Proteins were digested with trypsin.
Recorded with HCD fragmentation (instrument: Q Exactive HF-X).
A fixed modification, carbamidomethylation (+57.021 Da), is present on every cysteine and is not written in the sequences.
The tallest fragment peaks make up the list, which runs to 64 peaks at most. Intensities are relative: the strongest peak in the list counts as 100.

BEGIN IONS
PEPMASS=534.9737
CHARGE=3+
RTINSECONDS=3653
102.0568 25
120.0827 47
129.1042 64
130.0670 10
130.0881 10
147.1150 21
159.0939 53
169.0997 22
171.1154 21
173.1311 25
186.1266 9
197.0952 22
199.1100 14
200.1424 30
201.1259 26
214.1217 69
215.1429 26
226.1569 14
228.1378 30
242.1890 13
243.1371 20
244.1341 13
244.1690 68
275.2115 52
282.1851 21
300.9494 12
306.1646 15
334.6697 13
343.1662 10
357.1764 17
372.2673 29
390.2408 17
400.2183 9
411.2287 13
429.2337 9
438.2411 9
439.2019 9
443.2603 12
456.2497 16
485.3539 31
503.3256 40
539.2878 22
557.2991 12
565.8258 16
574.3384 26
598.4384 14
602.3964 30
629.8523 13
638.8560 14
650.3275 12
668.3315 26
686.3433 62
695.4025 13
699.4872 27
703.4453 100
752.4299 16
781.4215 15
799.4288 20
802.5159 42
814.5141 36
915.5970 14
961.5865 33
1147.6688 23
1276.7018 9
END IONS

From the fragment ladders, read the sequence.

The precursor sits at m/z 534.9737 with charge 3+, so the neutral mass is 1601.899 Da.

In the y series, reading runs from the C-terminus and begins at water plus a proton (19.018):
y1 147.1150: +128.0972 = K
y2 244.1690: +97.0540 = P
y3 372.2673: +128.0983 = K
y4 485.3539: +113.0866 = L/I
y5 598.4384: +113.0845 = L/I
y6 699.4872: +101.0488 = T
y7 814.5141: +115.0269 = D
y8 961.5865: +147.0724 = F
y9 1147.6688: +186.0823 = W
y10 1276.7018: +129.0330 = E
End of the y ladder to MH+: 326.20 = a gap that this step does not resolve

b series, read from the N-terminus, starting from a proton (1.007):
b2 214.1217: +213.1144 = a mass that would fit G + R, or N + V
b4 456.2497: +242.1280 = a mass that would fit E + L/I, or K + N

Across the two ladders, b 214.1217 to the complement of y 1276.7018: 113.09 = L/I

What the steps support is {213.1144}LEWFDTLLKPK; they leave the rest open. L = Leu or Ile.

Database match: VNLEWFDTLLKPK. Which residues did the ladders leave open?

213.1144 = VN (calculated 213.111)
Total: 1601.882 Da calculated, 1601.899 Da from the precursor.

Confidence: 0.99
Fragment annotation:
m/z 147.1150: y1+
m/z 244.1690: y2+
m/z 372.2673: y3+
m/z 485.3539: y4+
m/z 598.4384: y5+
m/z 699.4872: y6+
m/z 814.5141: y7+
m/z 961.5865: y8+
m/z 1147.6688: y9+
m/z 574.3384: y9++
m/z 1276.7018: y10+
m/z 638.8560: y10++
m/z 695.4025: y11++
m/z 752.4299: y12++
m/z 214.1217: b2+
m/z 456.2497: b4+
m/z 129.1042: y1-H2O+
m/z 130.0881: y1-NH3+
m/z 226.1569: y2-H2O+
m/z 565.8258: y9-NH3++
m/z 629.8523: y10-H2O++
m/z 197.0952: b2-NH3+
m/z 438.2411: b4-H2O+
m/z 186.1266: a2+
m/z 102.0568: immonium E
m/z 120.0827: immonium F
m/z 159.0939: immonium W